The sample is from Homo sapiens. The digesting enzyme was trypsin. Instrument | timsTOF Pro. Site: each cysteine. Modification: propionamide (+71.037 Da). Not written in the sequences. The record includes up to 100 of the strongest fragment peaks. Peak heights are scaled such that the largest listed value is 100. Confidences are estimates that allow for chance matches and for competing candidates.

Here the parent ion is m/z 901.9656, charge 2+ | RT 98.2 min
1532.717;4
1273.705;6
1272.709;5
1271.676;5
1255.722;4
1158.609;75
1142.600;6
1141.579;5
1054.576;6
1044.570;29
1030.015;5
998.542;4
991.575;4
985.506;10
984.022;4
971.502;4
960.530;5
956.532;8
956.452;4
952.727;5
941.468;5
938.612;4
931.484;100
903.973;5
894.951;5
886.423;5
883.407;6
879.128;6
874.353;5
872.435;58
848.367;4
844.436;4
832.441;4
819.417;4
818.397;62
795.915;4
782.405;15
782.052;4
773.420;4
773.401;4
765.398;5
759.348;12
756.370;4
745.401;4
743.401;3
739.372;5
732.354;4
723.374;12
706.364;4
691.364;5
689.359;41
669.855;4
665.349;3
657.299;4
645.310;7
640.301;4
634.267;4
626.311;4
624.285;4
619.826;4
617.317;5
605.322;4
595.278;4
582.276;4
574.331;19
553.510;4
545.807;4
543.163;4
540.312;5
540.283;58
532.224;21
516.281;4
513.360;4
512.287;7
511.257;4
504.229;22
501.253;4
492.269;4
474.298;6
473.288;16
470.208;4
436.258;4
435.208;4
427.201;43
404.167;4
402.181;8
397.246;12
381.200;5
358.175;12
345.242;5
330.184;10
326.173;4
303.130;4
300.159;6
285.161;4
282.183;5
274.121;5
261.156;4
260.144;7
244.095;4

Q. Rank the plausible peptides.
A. [Gln->pyro-Glu]-QFVCINILEDTQAVR
Reliability: 99%

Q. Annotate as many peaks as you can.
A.
ion	m/z
internal-VC	274.121
a3	330.184
b3	358.175
internal-CIN	402.181
y4	473.288
a4	504.229
b4	532.224
y5	574.331
b5	645.310
y6	689.359
y12(2+)	723.374
b6	759.348
y7	818.397
a7	844.436
b7	872.435
y8	931.484
b8	985.506
y9	1044.570
y10-NH3	1141.579
y10	1158.609

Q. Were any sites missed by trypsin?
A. Missed cleavages: none.

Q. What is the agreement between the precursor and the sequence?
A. Theoretical m/z = 901.9589, thus error = +7.4 ppm.